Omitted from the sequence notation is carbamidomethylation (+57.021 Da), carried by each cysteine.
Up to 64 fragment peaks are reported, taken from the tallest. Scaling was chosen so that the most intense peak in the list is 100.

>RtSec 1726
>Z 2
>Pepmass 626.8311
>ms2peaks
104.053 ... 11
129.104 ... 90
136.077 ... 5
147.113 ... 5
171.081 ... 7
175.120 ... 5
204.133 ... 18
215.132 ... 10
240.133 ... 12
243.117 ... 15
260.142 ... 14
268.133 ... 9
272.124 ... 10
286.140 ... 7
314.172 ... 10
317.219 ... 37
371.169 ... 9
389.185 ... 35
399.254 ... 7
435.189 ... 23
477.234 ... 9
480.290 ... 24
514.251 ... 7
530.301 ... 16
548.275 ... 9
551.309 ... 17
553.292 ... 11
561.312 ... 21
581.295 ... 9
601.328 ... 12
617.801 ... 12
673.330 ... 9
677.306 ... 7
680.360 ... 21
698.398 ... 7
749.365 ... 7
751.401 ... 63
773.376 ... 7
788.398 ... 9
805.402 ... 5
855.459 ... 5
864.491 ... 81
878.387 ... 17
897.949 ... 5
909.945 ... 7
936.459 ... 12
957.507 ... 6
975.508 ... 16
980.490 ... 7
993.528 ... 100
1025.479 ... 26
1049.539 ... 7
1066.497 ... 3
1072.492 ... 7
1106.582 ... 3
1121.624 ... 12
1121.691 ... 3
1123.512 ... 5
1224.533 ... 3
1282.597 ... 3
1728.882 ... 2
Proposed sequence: MKELAEAYLGK
How sure: low
Other possibilities: MKEIAEAYLGK - low
The sequence fits with Ile and with Leu.
Peak identities under the best match:
993.528,y9
129.104,y1-H2O
864.491,y8
751.401,y7
317.219,y3
389.185,b3
480.290,y4
435.189,internal-AEAY
561.312,y10 2+
680.360,y6
204.133,y2
551.309,y5
975.508,y9-H2O
243.117,b2-NH3
260.142,b2
1121.624,y10
936.459,b8
104.053,imm M
272.124,internal-AEA
314.172,internal-ELA
371.169,b3-H2O
477.234,internal-EAYL
773.376,b7
1049.539,b9
136.077,imm Y
147.113,y1

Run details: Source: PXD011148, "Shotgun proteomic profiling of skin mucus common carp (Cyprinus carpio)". The sample was prepared from Cyprinus carpio. Mucus solubilized in urea/thiourea/CHAPS lysis buffer, sonicated; 1D SDS-PAGE, silver staining, in-gel trypsin digestion; nano-LC on a 25 cm PepMap C18 column, TripleTOF 5600+ with IDA library runs and SWATH quantification. Sample conditions: material: skin mucus; treatment: non-exposed control; group: non-exposed control. Digestion enzyme: trypsin. The instrument in this experiment was TripleTOF 5600.